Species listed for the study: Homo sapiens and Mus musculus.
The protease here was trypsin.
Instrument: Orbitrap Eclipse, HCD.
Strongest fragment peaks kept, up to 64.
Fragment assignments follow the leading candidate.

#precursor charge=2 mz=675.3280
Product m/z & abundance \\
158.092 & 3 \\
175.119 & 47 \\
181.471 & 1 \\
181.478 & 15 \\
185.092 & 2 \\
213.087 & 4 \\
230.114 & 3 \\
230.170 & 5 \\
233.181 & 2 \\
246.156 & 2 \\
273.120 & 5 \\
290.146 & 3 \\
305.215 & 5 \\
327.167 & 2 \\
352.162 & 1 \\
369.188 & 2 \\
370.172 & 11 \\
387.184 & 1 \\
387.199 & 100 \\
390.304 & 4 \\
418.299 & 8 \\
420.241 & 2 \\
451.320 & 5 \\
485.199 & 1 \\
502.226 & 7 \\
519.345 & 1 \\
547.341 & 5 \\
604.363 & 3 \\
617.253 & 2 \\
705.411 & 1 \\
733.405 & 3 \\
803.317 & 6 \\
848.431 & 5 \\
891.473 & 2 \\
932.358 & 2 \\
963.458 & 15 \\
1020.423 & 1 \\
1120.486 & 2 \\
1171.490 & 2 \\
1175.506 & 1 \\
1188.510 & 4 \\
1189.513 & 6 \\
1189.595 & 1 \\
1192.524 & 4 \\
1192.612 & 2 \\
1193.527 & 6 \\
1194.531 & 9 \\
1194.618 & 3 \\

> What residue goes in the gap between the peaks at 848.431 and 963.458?
It works out to 115.027, which fits aspartate (D) (residue mass 115.027).

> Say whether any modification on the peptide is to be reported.
Yes, modified as follows: a TMTpro tag on the N-terminus.

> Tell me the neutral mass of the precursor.
By the relation M = (m/z − 1.00728) × 2, M is 1348.641 Da.

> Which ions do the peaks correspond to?
y1 +R at 175.119, y2 +D at 290.146, y3 +P at 387.199, y4 +D at 502.226, y5 +D at 617.253, y7 +GE at 803.317, y8 +E at 932.358, b1 +(tmtpro)-L at 418.299, b2 +E at 547.341, b3 +G at 604.363, b4 +E at 733.405, b5 +D at 848.431, b6 +D at 963.458, y1-NH3 at 158.092, y2-NH3 at 273.120, y3-H2O at 369.188, y3-NH3 at 370.172, y4-NH3 at 485.199, a1 at 390.304, a2 at 519.345, a4 at 705.411, internal-DP-CO at 185.092, internal-DP at 213.087, tag ion at 305.215

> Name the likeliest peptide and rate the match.
1. (tmtpro)-LEGEDDPDR [99%]

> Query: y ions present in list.
y1, y2, y3, y4, y5, y7 and y8.

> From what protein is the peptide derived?
Chromogranin-A (Chga, P26339, Mus musculus), residues 374 to 382.

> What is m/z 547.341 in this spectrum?
Peak m/z 547.341 -> b2: the first 2 residues (LE), charge 1+.

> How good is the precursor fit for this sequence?
Compared with the calculated m/z (675.3288), the error amounts to -1.2 ppm.